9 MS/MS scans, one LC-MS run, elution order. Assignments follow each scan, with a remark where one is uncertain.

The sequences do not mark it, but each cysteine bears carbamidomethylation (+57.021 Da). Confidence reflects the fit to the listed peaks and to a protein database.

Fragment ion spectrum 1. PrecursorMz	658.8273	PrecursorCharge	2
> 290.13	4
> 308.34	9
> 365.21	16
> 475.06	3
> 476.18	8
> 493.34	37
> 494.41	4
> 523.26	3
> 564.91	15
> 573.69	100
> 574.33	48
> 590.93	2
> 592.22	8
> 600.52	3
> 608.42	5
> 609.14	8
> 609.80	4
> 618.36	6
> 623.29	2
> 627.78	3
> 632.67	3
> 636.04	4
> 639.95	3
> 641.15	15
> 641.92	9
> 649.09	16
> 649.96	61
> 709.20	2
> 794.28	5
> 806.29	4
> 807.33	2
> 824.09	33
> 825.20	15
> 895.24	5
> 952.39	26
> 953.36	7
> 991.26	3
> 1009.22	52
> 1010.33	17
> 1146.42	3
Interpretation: VAHGGTWDQPSR(+6) (confidence 99%)
Precursor mass error: +2.7 ppm
Protein match: Aldehyde dehydrogenase, dimeric NADP-preferring (Aldh3a1, P47739)
Protein positions: 303-314
Taxon: Mus musculus
Observed mass: 1315.640 Da
Stretches of unproven order: V1-A2, Q9-R12
Peak assignments: 493.34: y4, 608.42: y5, 794.28: y6, 895.24: y7, 1009.22: y9, 1146.42: y10, 573.69: y10 2+, 308.34: b3, 523.26: b6, 709.20: b7, 824.09: b8, 476.18: y4-NH3, 564.91: y10-H2O 2+, 290.13: b3-H2O, 806.29: b8-H2O, 365.21: y3 or b4, 952.39: y8 or b9, 649.96: p-H2O 2+, 494.41: y4 M+1, 807.33: b8-H2O M+1, 825.20: b8 M+1, 1010.33: y9 M+1

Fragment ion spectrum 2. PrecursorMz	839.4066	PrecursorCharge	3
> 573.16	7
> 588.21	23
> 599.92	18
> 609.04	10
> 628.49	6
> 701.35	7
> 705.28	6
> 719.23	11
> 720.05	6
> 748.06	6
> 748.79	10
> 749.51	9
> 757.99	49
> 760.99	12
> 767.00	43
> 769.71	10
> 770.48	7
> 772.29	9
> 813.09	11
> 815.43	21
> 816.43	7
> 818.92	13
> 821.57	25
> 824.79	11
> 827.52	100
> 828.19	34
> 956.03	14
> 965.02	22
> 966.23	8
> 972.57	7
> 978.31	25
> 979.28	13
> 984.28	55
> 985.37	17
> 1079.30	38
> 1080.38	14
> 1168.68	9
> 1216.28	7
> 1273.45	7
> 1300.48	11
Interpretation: R(+6)PGAAEPSPDGTTGHTYNQYTQR(+6) (confidence 99%)
Precursor mass error: +4.0 ppm
Protein match: Fibronectin (Fn1, P11276)
Protein positions: 2425-2447
Taxon: Mus musculus
Observed mass: 2515.198 Da
Stretches of unproven order: R1-E6, P7-S8, G11-T13, Y17-N18, Y20-R23
Peak assignments: 573.16: y4, 701.35: y5, 978.31: y7, 1079.30: y8, 1216.28: y9, 1273.45: y10, 767.00: y13 2+, 824.79: y14 2+, 965.02: y17 2+, 588.21: b6, 772.29: b8, 984.28: b10, 1300.48: b14, 719.23: b15 2+, 769.71: b16 2+, 972.57: b19 2+, 956.03: y17-H2O 2+, 760.99: b16-H2O 2+, 815.43: y6 or y14-H2O 2+, 1168.68: b22 2+ or y22-H2O 2+, 979.28: y7 M+1, 985.37: b10 M+1, 1080.38: y8 M+1

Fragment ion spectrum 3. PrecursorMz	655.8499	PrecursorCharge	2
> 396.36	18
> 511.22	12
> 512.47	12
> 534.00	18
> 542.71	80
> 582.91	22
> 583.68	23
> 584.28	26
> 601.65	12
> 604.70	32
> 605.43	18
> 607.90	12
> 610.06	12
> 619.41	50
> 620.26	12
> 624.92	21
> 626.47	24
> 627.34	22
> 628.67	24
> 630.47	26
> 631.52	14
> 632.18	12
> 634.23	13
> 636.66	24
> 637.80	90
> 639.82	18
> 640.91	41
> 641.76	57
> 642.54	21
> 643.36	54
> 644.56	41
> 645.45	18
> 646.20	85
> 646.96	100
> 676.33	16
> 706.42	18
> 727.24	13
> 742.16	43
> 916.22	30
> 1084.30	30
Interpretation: unknown
Observed mass: 1309.685 Da

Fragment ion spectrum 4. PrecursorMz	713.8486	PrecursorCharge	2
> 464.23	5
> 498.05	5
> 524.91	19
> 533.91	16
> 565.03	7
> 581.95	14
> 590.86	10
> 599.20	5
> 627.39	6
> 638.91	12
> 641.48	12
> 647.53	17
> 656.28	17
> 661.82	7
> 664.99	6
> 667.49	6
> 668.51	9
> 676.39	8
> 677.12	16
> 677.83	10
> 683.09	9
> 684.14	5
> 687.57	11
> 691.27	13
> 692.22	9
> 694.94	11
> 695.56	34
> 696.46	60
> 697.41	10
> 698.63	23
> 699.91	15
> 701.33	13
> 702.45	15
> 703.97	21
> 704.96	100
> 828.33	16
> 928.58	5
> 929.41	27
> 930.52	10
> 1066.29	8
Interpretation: DMNHTNSYGIIR(+6) (confidence 99%)
Precursor mass error: +4.2 ppm
Protein match: Pre-mRNA-processing-splicing factor 8 (Prpf8, Q99PV0)
Protein positions: 1021-1032
Taxon: Mus musculus
Observed mass: 1425.683 Da
Stretches of unproven order: N6-S7, G9-R12
Peak assignments: 464.23: y4, 627.39: y5, 828.33: y7, 929.41: y8, 533.91: y9 2+, 590.86: y10 2+, 656.28: y11 2+, 498.05: b4, 599.20: b5, 704.96: p-H2O 2+, 930.52: y8 M+1

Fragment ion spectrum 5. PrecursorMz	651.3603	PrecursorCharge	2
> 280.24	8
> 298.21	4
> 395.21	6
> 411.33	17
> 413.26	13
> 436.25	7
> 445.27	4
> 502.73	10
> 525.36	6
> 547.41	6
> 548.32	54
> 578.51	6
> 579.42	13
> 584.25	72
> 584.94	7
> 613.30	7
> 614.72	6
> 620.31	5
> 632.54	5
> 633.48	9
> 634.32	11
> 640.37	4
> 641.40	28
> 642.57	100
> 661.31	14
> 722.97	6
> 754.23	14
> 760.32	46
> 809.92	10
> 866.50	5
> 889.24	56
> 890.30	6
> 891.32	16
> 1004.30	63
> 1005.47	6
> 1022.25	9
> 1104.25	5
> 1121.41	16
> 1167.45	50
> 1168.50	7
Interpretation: K(+6)YDEVLHMVR(+6) (confidence 99%)
Precursor mass error: +4.6 ppm
Protein match: Coatomer subunit alpha (Copa, Q8CIE6)
Protein positions: 607-616
Taxon: Mus musculus
Observed mass: 1300.706 Da
Stretches of unproven order: none
Peak assignments: 411.33: y3, 548.32: y4, 661.31: y5, 760.32: y6, 889.24: y7, 445.27: y7 2+, 1004.30: y8, 1167.45: y9, 584.25: y9 2+, 298.21: b2, 413.26: b3, 641.40: b5, 754.23: b6, 891.32: b7, 1022.25: b8, 1121.41: b9, 436.25: y7-H2O 2+, 395.21: b3-H2O, 1104.25: b9-NH3, 613.30: a5, 280.24: y2 or b2-H2O, 502.73: y8 2+ or b8-H2O 2+, 642.57: p-H2O 2+, 890.30: y7 M+1, 1168.50: y9 M+1

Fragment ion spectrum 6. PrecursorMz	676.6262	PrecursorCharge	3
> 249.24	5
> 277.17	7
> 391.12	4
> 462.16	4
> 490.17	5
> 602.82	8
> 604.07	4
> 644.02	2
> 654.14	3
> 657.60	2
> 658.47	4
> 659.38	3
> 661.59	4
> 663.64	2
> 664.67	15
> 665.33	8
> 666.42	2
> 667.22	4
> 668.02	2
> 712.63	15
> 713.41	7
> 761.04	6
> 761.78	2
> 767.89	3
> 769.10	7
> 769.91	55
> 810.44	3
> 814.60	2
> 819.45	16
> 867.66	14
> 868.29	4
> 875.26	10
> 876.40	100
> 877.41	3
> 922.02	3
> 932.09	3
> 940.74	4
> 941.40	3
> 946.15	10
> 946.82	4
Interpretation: FENVNGYTNCCFGFHR(+6) (confidence 90%)
Precursor mass error: +2.9 ppm
Protein match: Asparagine synthetase [glutamine-hydrolyzing] (Asns, Q61024)
Protein positions: 34-49
Taxon: Mus musculus
Observed mass: 2026.857 Da
Stretches of unproven order: F1-E2, G6-Y7, T8-R16
Peak assignments: 602.82: y9 2+, 712.63: y11 2+, 769.91: y12 2+, 819.45: y13 2+, 876.40: y14 2+, 277.17: b2, 391.12: b3, 490.17: b4, 867.66: y14-H2O 2+ or y14-NH3 2+

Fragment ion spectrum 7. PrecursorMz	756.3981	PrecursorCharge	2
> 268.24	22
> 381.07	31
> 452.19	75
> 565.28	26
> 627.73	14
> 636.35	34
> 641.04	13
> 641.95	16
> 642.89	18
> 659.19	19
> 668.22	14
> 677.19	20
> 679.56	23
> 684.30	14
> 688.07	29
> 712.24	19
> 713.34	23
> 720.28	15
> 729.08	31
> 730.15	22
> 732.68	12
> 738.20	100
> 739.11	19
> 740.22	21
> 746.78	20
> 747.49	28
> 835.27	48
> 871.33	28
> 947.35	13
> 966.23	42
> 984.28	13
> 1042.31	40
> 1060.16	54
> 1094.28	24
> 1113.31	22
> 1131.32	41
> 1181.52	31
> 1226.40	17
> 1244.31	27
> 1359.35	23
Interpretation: GTTASQMAQALALDK(+6) (confidence 99%)
Precursor mass error: +3.9 ppm
Observed mass: 1510.782 Da
Stretches of unproven order: G1-A4, A8-Q9
Peak assignments: 381.07: y3, 452.19: y4, 565.28: y5, 636.35: y6, 835.27: y8, 966.23: y9, 1094.28: y10, 1181.52: y11, 677.19: b7, 947.35: b10, 1060.16: b11, 1131.32: b12, 1244.31: b13, 1359.35: b14, 668.22: y13-H2O 2+, 659.19: b7-H2O, 1042.31: b11-H2O, 1113.31: b12-H2O, 1226.40: b13-H2O, 747.49: p-H2O 2+

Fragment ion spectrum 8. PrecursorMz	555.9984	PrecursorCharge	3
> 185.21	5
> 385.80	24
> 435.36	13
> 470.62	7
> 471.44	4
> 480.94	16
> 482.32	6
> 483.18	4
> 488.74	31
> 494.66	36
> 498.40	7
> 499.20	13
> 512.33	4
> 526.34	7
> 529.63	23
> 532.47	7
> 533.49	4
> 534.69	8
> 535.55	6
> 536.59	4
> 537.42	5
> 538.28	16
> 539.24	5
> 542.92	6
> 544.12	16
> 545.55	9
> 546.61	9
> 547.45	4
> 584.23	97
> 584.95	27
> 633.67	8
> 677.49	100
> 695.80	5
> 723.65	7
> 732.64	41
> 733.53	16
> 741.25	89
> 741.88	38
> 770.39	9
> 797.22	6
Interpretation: ALQSVVQAVPLHELR(+6) (confidence 99%)
Precursor mass error: +3.9 ppm
Protein match: 26S proteasome non-ATPase regulatory subunit 5 (Psmd5, Q8BJY1)
Protein positions: 24-38
Taxon: Mus musculus
Observed mass: 1664.973 Da
Stretches of unproven order: A1-L2, V6-A8, P10-R15
Peak assignments: 770.39: y6, 385.80: y6 2+, 435.36: y7 2+, 584.23: y10 2+, 633.67: y11 2+, 677.49: y12 2+, 741.25: y13 2+, 494.66: y13 3+, 185.21: b2, 499.20: b5, 732.64: y13-H2O 2+, 482.32: b5-NH3

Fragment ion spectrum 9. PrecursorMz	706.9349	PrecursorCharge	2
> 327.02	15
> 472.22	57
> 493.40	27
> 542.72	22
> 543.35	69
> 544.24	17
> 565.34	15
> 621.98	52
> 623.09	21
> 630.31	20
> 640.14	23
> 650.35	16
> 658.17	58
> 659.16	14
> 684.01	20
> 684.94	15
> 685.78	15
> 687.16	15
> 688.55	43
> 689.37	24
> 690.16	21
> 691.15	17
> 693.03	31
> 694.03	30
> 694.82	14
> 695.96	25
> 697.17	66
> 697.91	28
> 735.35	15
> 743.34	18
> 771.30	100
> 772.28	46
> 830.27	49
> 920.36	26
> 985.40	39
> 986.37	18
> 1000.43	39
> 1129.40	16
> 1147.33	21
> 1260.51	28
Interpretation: LGIEGLSLHNILK(+6) (confidence 99%)
Precursor mass error: +4.1 ppm
Protein match: UDP-glucose:glycoprotein glucosyltransferase 1 (Uggt1, Q6P5E4)
Protein positions: 427-439
Taxon: Mus musculus
Observed mass: 1411.855 Da
Stretches of unproven order: N10-I11
Peak assignments: 493.40: y4, 630.31: y5, 743.34: y6, 830.27: y7, 472.22: y8 2+, 1000.43: y9, 1129.40: y10, 621.98: y11 2+, 650.35: y12 2+, 920.36: b9, 1147.33: b11, 1260.51: b12, 697.91: p-H2O 2+

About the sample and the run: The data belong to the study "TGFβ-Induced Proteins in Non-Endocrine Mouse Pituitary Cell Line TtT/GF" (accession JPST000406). Species of origin: Mus musculus. Enzyme used for proteolysis: trypsin. Spectra from LTQ Orbitrap. Fragment tolerance: 0.5 m/z.